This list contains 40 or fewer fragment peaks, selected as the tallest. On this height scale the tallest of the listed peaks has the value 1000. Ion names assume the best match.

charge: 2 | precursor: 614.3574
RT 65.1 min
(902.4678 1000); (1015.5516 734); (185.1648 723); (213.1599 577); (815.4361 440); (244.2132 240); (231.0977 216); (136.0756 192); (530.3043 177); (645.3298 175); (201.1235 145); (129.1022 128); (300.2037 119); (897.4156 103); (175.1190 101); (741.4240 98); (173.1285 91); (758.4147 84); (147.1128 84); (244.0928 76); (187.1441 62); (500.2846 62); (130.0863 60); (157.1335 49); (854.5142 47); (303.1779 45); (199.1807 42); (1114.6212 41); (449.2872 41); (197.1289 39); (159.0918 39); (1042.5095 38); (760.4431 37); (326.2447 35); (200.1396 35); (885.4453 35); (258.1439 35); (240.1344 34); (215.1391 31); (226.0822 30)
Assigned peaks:
175.1190 y1 +R
303.1779 y3 +GA
530.3043 y5 +NL
645.3298 y6 +D
758.4147 y7 +L
815.4361 y8 +G
902.4678 y9 +S
1015.5516 y10 +I
1114.6212 y11 +V
213.1599 b2 +LV
326.2447 b3 +I
885.4453 y9-NH3
185.1648 a2
173.1285 internal-IS-CO
201.1235 internal-IS
240.1344 internal-ISG-H2O
258.1439 internal-ISG
Candidate: LVISGLDNLGAR (near certain, 99%)
Monoisotopic mass: 1226.6983 Da
Mass error: +1.6 ppm
Bond coverage: 9 of 11
From protein: NEDD8-activating enzyme E1 catalytic subunit (EHI_098550, C4LXD5)
Order taken from the database: N8-L9, G10-A11

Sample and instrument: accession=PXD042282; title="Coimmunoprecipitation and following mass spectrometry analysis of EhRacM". The sample under study is from Entamoeba histolytica HM-1:IMSS. The sample: strain: HM-1:IMSS; material: trophozoites; genotype: HA-EhRacM overexpression; treatment: DSP crosslinking; medium: BIS medium; extract: anti-HA co-immunoprecipitation eluate. Digestion was done with trypsin. Instrument used: Orbitrap Fusion Lumos.